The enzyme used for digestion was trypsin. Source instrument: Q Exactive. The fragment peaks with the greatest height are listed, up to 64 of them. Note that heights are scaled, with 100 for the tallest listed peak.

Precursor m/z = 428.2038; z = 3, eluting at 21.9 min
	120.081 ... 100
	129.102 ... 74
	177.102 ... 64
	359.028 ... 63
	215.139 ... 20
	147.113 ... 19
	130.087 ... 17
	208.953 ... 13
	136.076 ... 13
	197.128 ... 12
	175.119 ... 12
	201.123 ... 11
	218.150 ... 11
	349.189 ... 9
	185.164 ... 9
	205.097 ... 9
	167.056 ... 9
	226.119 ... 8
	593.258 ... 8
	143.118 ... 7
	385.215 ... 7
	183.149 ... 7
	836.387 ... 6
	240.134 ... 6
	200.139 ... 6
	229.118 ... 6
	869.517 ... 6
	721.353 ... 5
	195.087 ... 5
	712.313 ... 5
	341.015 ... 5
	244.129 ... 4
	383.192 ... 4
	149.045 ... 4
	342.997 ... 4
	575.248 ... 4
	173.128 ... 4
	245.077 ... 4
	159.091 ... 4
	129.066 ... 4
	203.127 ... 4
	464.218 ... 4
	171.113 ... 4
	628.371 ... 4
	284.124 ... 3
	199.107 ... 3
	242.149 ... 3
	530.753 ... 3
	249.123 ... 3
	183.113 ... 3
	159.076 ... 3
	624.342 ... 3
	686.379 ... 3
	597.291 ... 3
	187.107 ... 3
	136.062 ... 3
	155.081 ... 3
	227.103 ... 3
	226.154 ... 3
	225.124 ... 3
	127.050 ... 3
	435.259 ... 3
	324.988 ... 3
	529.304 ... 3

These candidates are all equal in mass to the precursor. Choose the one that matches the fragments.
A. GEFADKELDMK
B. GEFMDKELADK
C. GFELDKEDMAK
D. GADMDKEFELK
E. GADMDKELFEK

Which one? C, GFELDKEDMAK. b and y ions matched in the spectrum: 1 for A, 1 for B, 8 for C, 2 for D and 2 for E.

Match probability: 99%
Peak labels:
* 120.081 = imm. F
* 129.102 = y1-H2O
* 177.102 = a2
* 147.113 = y1
* 130.087 = y1-NH3
* 201.123 = y2-NH3
* 218.150 = y2
* 349.189 = y3
* 205.097 = b2
* 593.258 = y5
* 836.387 = y7
* 200.139 = y2-H2O
* 229.118 = int(LD)
* 721.353 = y6
* 244.129 = int(DK)
* 575.248 = y5-H2O
* 245.077 = int(ED)
* 464.218 = y4
* 530.753 = y9-H2O++